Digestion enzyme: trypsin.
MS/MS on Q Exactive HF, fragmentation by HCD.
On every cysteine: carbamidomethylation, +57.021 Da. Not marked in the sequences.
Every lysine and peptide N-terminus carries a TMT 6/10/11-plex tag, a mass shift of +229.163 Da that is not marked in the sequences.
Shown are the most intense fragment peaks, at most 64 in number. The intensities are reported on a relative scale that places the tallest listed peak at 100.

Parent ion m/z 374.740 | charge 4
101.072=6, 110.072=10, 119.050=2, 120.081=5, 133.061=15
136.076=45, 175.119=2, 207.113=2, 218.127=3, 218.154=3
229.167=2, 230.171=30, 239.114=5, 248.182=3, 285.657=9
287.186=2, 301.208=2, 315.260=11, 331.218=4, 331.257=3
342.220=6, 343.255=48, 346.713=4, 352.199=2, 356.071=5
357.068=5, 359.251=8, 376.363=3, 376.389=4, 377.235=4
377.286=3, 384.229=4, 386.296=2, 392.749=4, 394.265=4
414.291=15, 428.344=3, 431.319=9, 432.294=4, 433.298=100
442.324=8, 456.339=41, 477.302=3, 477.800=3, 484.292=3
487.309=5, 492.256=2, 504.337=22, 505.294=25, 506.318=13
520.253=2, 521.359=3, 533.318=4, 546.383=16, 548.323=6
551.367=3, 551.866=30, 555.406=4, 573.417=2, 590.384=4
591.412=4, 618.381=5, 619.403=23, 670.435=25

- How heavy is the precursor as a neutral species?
  1494.931 Da, where the mass equals 4 times (m/z − 1.00728).

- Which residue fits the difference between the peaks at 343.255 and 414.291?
  A difference of 71.036 is observed; it matches alanine (A), residue mass 71.037.

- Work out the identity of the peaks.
  y2 +GK = 433.298 | y3 +L = 546.383 | y4(2+) +H = 342.220 | y5(2+) +T = 392.749 | y7(2+) +GL = 477.800 | b1 +L = 343.255 | b2 +A = 414.291 | y1-17 = 359.251 | y5-17(2+) = 384.229 | y8-17(2+) = 533.318 | a1 = 315.260 | a2 = 386.296 | int(LTH) = 352.199 | immonium Q = 101.072 | immonium H = 110.072 | cleaved tag = 230.171

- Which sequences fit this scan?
  LAQGLTHLGK
Confidence: high, 99%

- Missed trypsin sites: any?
  Missed cleavages: none.

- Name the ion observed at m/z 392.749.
  m/z 392.749 is labelled y5(2+), which refers to the last 5 residues (THLGK), charge 2+.

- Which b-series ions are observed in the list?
  b1 and b2.

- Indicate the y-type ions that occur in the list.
  y2, y3, y4, y5 and y7.